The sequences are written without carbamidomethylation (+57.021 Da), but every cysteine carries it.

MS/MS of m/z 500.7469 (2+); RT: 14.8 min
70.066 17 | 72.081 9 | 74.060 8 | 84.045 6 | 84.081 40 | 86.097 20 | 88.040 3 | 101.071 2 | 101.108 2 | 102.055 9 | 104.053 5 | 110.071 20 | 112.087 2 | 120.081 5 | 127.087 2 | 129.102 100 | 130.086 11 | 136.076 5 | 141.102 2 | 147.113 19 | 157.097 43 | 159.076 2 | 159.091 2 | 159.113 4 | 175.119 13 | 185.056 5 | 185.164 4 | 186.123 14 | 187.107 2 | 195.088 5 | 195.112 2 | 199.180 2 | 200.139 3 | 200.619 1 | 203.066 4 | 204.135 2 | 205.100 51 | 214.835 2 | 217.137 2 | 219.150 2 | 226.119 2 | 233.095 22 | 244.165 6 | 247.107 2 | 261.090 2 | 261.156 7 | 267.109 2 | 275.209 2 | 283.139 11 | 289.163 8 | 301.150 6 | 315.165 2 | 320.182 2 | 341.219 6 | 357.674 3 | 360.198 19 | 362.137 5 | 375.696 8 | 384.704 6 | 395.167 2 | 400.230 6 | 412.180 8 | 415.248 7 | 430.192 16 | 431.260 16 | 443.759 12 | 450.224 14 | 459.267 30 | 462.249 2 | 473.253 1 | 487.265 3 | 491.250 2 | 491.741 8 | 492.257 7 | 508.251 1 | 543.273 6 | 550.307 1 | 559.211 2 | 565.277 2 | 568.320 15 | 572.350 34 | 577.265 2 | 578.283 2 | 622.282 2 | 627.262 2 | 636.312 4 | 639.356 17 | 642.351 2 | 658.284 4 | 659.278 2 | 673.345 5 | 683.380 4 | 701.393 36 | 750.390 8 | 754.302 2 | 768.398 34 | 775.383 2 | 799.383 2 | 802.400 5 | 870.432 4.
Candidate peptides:
#1 TMEAHGLGGK: 99%
Modified residues: none | Elemental formula: C41H69N13O14S | Theoretical neutral mass: 999.4808 Da | Error: -1.5 ppm | Matched intensity: 52% | Cleavages seen: 8 of 9 | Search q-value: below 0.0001 | Precursor neutral mass: 999.479 Da
Interpreted peaks: 74.06 = a1; 84.05 = immonium E-H2O; 84.08 = immonium K-NH3; 86.10 = immonium L/I; 101.11 = immonium K; 102.06 = immonium E; 104.05 = immonium M; 110.07 = immonium H; 129.10 = y1-H2O; 130.09 = y1-NH3; 147.11 = y1; 186.12 = y2-H2O; 187.11 = y2-NH3; 204.14 = y2; 205.10 = a2; 233.10 = b2; 261.16 = y3; 320.18 = y7^2; 362.14 = b3; 375.70 = y8-H2O^2; 384.70 = y8^2; 395.17 = int. EAHG; 431.26 = y5; 450.22 = y9^2; 491.74 = prec-H2O^2; 568.32 = y6; 639.36 = y7; 750.39 = y8-H2O; 768.40 = y8
Probable co-eluting peptide: DGKEIVAGGR (2+, m/z 501.27): 175.12 = y1; 289.16 = y3; 301.15 = b3; 360.20 = y4; 430.19 = b4; 459.27 = y5; 543.27 = b5; 572.35 = y6; 701.39 = y7

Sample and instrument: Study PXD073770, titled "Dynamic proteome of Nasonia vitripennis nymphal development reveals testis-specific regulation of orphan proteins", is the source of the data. The sample under study is from Nasonia vitripennis. The protease used was trypsin. These spectra were measured on Q Exactive HF.